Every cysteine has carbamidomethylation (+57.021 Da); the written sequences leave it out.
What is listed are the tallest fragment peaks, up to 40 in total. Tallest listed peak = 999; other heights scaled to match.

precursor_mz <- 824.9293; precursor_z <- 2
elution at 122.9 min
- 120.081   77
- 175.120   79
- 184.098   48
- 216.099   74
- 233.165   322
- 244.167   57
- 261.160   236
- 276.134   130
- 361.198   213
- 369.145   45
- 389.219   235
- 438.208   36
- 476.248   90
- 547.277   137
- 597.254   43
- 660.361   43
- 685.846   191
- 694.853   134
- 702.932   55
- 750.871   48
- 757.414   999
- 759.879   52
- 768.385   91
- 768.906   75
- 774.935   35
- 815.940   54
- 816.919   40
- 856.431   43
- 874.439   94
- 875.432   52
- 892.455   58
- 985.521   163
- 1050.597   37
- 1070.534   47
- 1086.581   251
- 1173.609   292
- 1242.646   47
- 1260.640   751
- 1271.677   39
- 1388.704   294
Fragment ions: {"y1": 175.120, "y2": 361.198, "y3": 547.277, "y4": 660.361, "y5": 757.414, "y6": 985.521, "y7": 1086.581, "y8": 1173.609, "y9": 1260.640, "y10": 1388.704, "y10^2+": 694.853, "y11^2+": 768.385, "b2": 261.160, "b3": 389.219, "b4": 476.248, "b7": 892.455, "y9-18": 1242.646, "y10-18^2+": 685.846, "y11-17^2+": 759.879, "b7-18": 874.439, "b7-17^2+": 438.208, "a2": 233.165, "int(QS)": 216.099, "int(FQ)": 276.134, "immonium F": 120.081}
Candidates:
1. IFQSSTK(+100.02)PLWWR (0.99)
Theoretical neutral mass: 1647.8409 Da; Source protein: Cytochrome c oxidase subunit 7, mitochondrial (COX7, P10174); Location: 11-22; Protein's organism: Saccharomyces cerevisiae; Neutral mass: 1647.844 Da; Stretches of unproven order: none

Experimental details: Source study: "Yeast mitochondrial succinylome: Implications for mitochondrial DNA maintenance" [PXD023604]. The biological source of the sample is Saccharomyces cerevisiae. Recorded for this sample: material: mitochondria (mitoplasts); genotype: wild type; extract: anti-succinyllysine enrichment. Digest: trypsin. Mass spectrometer: LTQ Orbitrap Elite. Fragmentation method: HCD.